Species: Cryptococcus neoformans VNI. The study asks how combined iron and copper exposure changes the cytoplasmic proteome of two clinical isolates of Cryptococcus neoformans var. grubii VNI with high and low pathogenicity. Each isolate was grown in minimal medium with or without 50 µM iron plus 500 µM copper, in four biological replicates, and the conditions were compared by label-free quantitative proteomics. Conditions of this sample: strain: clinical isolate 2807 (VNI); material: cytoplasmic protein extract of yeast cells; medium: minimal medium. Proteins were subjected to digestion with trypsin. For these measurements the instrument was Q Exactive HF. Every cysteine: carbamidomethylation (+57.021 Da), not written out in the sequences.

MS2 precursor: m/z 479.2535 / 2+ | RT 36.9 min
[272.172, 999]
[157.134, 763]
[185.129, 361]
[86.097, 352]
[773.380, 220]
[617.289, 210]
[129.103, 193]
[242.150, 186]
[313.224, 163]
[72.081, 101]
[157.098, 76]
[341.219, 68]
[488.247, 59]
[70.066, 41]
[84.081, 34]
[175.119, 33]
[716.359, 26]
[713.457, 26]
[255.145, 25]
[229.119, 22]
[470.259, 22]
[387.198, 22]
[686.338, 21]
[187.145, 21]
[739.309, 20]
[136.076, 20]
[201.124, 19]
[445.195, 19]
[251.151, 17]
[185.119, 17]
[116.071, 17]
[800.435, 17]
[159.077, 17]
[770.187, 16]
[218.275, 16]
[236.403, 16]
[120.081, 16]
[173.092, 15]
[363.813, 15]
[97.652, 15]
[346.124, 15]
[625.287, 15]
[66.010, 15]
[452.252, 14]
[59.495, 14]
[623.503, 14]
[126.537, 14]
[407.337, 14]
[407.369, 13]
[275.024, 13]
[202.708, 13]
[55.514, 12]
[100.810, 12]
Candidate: ALGVETDPR (confident, 99%)
Modified residues: none | Calculated monoisotopic mass: 956.4927 Da | Precursor error: -0.3 ppm | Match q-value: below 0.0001 | Source protein: Glutamate synthase [NADH] (CNAG_04862, J9VXJ9) | Location: 2025-2033 | Precursor neutral mass: 956.492 Da | Stretches of unproven order: A1-L2
Fragment matches:
175.119 y1
272.172 y2
387.198 y3
488.247 y4
617.289 y5
716.359 y6
773.380 y7
185.129 b2
242.150 b3
341.219 b4
470.259 b5
686.338 b7
255.145 y2-NH3
452.252 b5-H2O
157.134 a2
313.224 a4
129.103 internal-GV-CO
157.098 internal-GV
201.124 internal-VE-CO
229.119 internal-VE
346.124 internal-ETD
445.195 internal-VETD
70.066 imm(P)
72.081 imm(V)
86.097 imm(L/I)